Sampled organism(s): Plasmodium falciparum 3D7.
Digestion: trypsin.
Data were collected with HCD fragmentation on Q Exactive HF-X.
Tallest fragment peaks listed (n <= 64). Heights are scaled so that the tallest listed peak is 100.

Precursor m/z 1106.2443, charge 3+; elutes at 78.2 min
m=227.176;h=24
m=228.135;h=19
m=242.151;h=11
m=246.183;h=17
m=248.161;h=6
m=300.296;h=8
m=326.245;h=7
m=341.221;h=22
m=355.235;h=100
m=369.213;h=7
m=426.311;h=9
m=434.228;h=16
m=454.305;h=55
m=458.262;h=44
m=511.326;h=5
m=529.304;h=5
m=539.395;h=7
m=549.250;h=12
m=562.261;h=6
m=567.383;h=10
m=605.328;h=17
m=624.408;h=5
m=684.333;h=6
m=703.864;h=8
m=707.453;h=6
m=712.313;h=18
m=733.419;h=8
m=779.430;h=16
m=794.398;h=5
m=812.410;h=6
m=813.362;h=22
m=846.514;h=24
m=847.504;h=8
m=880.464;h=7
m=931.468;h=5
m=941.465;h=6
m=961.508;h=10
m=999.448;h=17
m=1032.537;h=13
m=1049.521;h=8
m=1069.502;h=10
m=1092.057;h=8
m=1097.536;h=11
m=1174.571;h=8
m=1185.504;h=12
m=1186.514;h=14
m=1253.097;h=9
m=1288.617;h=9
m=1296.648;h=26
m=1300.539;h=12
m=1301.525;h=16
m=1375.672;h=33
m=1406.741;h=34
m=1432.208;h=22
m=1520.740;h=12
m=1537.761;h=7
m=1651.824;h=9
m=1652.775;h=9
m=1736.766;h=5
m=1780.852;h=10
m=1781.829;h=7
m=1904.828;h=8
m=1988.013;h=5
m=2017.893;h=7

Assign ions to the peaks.
y2 (246.183); y4 (458.262); y5 (605.328); y6 (733.419); y7 (846.514); y12 (1406.741); y12^2 (703.864); y14 (1651.824); y15 (1780.852); y22^2 (1296.648); y24^2 (1375.672); y25^2 (1432.208); b2 (227.176); b3 (355.235); b4 (454.305); b5 (567.383); b6 (624.408); b7-H2O (707.453); a4 (426.311); a5 (539.395); int(QV) (228.135); int(IQ) (242.151); int(IQV) (341.221); int(LGTP) (369.213)

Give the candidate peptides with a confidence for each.
  IIQVLGTPTEDQLKEMNPNYADIKFPDVK: firm

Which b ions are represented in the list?
b2, b3, b4, b5 and b6.

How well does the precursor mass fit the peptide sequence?
m/z (calc) = 1106.2426; error = +1.5 ppm.

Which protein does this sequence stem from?
Glycogen synthase kinase 3 (PF3D7_0312400, O77344), residues 282 to 310.